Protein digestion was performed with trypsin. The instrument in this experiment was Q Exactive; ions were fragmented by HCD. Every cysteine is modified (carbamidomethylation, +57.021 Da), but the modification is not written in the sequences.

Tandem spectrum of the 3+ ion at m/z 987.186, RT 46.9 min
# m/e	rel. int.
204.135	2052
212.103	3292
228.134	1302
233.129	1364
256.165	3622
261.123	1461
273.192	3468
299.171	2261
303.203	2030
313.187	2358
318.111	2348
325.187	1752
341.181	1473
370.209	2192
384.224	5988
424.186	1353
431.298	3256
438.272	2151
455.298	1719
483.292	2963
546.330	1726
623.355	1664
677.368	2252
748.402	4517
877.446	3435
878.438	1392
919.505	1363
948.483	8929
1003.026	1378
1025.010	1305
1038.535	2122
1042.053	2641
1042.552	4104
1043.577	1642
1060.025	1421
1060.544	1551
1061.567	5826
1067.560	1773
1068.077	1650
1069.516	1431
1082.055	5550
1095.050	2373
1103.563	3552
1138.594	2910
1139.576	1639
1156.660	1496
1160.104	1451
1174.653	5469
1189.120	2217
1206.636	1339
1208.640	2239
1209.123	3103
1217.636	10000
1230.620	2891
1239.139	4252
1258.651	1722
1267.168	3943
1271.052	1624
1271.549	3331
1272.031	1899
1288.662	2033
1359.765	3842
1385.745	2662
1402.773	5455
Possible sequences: unassigned
Observed mass: 2958.536 Da